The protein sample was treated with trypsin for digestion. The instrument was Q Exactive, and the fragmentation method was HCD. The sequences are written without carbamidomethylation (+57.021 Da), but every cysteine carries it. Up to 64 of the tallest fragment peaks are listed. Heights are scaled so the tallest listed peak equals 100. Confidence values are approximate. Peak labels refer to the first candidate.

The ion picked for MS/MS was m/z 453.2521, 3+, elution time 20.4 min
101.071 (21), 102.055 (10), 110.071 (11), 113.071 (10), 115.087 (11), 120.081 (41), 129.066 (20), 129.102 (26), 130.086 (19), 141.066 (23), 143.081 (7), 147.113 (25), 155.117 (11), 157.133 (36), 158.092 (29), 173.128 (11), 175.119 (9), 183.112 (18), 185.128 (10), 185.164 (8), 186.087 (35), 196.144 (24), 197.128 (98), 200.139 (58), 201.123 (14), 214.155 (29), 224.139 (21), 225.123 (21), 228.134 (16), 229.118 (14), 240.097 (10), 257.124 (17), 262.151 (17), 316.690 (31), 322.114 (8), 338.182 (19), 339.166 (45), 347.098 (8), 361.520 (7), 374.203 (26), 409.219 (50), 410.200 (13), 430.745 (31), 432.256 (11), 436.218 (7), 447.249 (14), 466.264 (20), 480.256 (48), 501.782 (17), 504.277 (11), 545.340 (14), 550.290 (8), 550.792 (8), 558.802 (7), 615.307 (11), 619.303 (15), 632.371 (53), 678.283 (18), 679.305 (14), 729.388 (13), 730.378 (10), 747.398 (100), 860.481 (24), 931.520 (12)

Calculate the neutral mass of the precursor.
The value is 1356.734 Da, the product of (m/z − 1.00728) and 3.

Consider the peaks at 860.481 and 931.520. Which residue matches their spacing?
For a gap of 71.039, the match is alanine (A), with residue mass 71.037.

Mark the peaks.
147.11 is y1 +K, 432.26 is y3 +RE, 545.34 is y4 +L, 632.37 is y5 +S, 316.69 is y5²⁺, 747.40 is y6 +D, 374.20 is y6²⁺, 860.48 is y7 +I, 430.75 is y7²⁺, 931.52 is y8 +A, 466.26 is y8²⁺, 501.78 is y9²⁺ +A, 558.80 is y10²⁺ +N, 129.10 is y1-H2O, 130.09 is y1-NH3, 729.39 is y6-H2O, 730.38 is y6-NH3, 550.29 is y10-NH3²⁺, 224.14 is b2-H2O, 225.12 is b2-NH3, 338.18 is b3-H2O, 339.17 is b3-NH3, 409.22 is b4-H2O, 410.20 is b4-NH3, 480.26 is b5-H2O, 101.07 is a1, 214.16 is a2, 447.25 is prec-H2O³⁺, 115.09 is AA-CO internal, 143.08 is AA internal, 157.13 is AI-CO internal, 158.09 is NA-CO internal, 173.13 is SL-CO internal, 183.11 is SL-H2O internal, 185.13 is AI internal, 186.09 is NA internal, 200.14 is LN-CO internal, 201.12 is SL internal, 228.13 is LN internal, 229.12 is ID internal, 257.12 is NAA internal, 102.06 is imm E, 550.79 is y10-NH3²⁺+i

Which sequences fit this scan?
QLNAAIDSLREK (confident, 99%)

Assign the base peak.
m/z 747.398 is y6: the last 6 residues (DSLREK), charge 1+.

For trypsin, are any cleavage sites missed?
It contains 1, located after R10.

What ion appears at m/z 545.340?
It is y4 at m/z 545.340: the last 4 residues (LREK), charge 1+.

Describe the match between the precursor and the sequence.
The calculated value is m/z 453.2527, and the resulting error is -1.2 ppm.